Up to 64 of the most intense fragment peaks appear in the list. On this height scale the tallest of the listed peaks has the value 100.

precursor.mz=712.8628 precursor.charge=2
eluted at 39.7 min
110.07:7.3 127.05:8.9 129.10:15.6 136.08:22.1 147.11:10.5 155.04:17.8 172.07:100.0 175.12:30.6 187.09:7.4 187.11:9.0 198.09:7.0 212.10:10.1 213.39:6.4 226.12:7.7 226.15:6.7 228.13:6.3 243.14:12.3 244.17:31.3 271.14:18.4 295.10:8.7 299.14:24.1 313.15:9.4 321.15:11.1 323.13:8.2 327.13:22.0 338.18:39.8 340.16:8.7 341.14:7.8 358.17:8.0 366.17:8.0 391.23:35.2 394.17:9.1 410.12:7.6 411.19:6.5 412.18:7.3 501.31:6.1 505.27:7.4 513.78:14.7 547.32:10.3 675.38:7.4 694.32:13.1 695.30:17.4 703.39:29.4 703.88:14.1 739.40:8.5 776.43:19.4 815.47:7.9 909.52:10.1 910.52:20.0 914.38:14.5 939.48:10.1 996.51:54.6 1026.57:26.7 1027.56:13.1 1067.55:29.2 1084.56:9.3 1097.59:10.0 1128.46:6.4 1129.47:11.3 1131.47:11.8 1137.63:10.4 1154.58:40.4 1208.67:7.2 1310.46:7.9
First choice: GNVSAGYTQGVFPK (0.99)
Monoisotopic mass: 1423.7096 Da | Precursor error: +1.0 ppm | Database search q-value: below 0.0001 | Order not fixed by the main ion series: G1-N2, G10-V11
Identified fragments: b2 172.07 | y9 996.51 | y11 1154.58 | y3 391.23 | y2 244.17 | y10 1067.55 | Imm-Y 136.08 | y7 776.43 | b3 271.14 | b2-NH3 155.04 | y1-H2O 129.10 | a3 243.14 | y1 147.11 | y5 547.32 | y8 939.48 | int. VS 187.11 | b4-H2O 340.16 | b4 358.17 | b4-NH3 341.14 | y6 675.38 | b5-NH3 412.18 | y2-H2O 226.15 | b5-H2O 411.19

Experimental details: This one is from Maribacter sp. MAR_2009_72. The sample: strain: MAR_2009_72 (DSM 29384); material: cells; medium: HaHa_100V with 0.3 g/L casamino acids; treatment: galactose; dose: 2 g/L; time: harvest at OD600 0.25. Peptides were produced with trypsin as the protease. MS2 spectra: HCD, acquired on Q Exactive HF.